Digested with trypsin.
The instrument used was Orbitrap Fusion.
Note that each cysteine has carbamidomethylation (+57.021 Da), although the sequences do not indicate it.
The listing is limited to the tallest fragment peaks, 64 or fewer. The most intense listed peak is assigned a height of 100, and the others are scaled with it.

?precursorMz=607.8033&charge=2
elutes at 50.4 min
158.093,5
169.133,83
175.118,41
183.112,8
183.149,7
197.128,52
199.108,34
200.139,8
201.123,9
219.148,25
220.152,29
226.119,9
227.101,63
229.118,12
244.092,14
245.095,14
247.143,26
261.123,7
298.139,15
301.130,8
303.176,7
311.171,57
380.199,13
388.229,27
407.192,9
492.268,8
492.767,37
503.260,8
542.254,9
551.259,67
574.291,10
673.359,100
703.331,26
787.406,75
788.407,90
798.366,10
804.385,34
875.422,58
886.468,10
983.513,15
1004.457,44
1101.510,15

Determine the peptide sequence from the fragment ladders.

The 2+ precursor ion, m/z 607.8033, has neutral mass 1213.592 Da.

Series: y; read from: C-terminus; start: water plus a proton (19.018):
y1 175.118: +156.100 = R
y3 388.229: +213.111 = maybe G + R, or N + V; order not shown
y4 503.260: +115.031 = D
y5 574.291: +71.031 = A
y6 703.331: +129.040 = E
y7 804.385: +101.054 = T
y8 875.422: +71.037 = A
y9 1004.457: +129.035 = E
y10 1101.510: +97.053 = P
Step from the last y ion to MH+: 113.09 = L/I

From these steps alone: LPEATEAD<gap 213.111>R. Read L as L or I.

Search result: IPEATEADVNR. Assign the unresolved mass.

- VN: calculated 213.111, observed 213.111
Whole peptide: calculated 1213.594 Da, measured 1213.592.

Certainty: 99%
Peak identities: 158.093 -> y1-NH3, 175.118 -> y1, 183.149 -> a2, 298.139 -> int. PEA, 388.229 -> y3, 503.260 -> y4, 542.254 -> y10-H2O 2+, 551.259 -> y10 2+, 574.291 -> y5, 703.331 -> y6, 804.385 -> y7, 875.422 -> y8, 1004.457 -> y9, 1101.510 -> y10